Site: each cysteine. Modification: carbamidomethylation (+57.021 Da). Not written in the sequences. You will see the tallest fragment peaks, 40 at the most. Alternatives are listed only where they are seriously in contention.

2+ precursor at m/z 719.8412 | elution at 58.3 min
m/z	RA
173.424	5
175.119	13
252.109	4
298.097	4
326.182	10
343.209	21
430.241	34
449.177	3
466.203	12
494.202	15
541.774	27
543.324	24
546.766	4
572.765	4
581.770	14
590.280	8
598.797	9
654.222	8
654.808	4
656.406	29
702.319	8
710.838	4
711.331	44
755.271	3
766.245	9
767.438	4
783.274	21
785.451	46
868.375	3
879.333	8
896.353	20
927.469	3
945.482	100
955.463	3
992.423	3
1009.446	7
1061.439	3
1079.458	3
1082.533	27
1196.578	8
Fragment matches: 175.119 y1 | 252.109 int(NH) | 298.097 int(HC) | 326.182 y3-NH3 | 343.209 y3 | 430.241 y4 | 466.203 a4 | 494.202 b4 | 541.774 y9 2+ | 543.324 y5 | 590.280 y10-NH3 2+ | 598.797 y10 2+ | 654.222 b5 | 654.808 y11-NH3 2+ | 656.406 y6 | 710.838 parent-H2O 2+ | 711.331 parent-NH3 2+ | 766.245 b6-NH3 | 767.438 y7-H2O | 783.274 b6 | 785.451 y7 | 879.333 b7-NH3 | 896.353 b7 | 927.469 y8-H2O | 945.482 y8 | 992.423 b8-NH3 | 1009.446 b8 | 1079.458 b9-NH3 | 1082.533 y9 | 1196.578 y10
Match: [Acetyl]-AENHCELLSPAR (near certain)
Calculated monoisotopic mass: 1437.6671 Da
Precursor mass error: +0.5 ppm
Bond coverage: 9 of 11
Protein match: BTB/POZ domain-containing protein KCTD5 (KCTD5, Q9NXV2)
Location: 2-13
Protein's organism: Homo sapiens
Order taken from the database: A1-E2, P10-A11

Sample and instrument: Species: Homo sapiens. Sample conditions: strain: HepG2; material: cell lysate; extract: anti-Flag pull-down; time: 24 h after adenovirus. Protein cleavage by trypsin. How were the spectra acquired? On Orbitrap Fusion, using HCD.